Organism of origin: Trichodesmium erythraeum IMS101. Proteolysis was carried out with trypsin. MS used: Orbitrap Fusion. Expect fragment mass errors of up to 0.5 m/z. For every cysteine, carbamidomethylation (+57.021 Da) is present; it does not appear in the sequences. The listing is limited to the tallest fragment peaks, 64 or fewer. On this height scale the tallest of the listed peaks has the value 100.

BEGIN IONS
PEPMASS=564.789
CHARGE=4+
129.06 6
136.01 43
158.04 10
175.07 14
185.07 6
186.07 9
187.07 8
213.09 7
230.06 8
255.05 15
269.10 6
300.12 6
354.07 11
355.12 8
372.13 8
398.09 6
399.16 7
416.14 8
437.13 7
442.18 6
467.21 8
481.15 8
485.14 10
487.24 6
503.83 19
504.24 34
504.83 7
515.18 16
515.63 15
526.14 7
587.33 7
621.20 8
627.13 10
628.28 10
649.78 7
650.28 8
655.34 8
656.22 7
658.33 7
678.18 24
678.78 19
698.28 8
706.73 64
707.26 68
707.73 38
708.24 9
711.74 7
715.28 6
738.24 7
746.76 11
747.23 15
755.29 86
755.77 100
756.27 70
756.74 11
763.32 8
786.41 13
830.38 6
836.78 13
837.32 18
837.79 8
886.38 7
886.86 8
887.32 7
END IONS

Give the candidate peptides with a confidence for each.
NASVIVYPGGGPDVFRPHSMR (very strong, 99%)

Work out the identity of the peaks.
136.01 is imm(Y) | 158.04 is a2 or y1-NH3 | 175.07 is y1 | 186.07 is b2 | 255.05 is b3-H2O | 354.07 is b4-H2O | 372.13 is b4 | 467.21 is b5-H2O | 485.14 is b5 | 504.24 is y14(3+) | 515.18 is y8(2+) | 621.20 is y10(2+) | 627.13 is y5 | 649.78 is y11(2+) | 678.18 is y12(2+) | 707.26 is y13(2+) | 747.23 is b7 | 755.77 is y14(2+) | 837.32 is y15(2+) | 886.38 is y16(2+)

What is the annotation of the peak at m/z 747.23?
The signal at m/z 747.23 is annotated b7: the first 7 residues (NASVIVY), charge 1+.

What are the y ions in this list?
y1, y5, y8, y10, y11, y12, y13, y14, y15 and y16.

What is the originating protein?
Phospholipid/glycerol acyltransferase (Tery_2931, Q110H9), residues 126 to 146.

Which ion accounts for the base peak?
m/z 755.77 is due to y14(2+), that is, the last 14 residues (PGGGPDVFRPHSMR), charge 2+.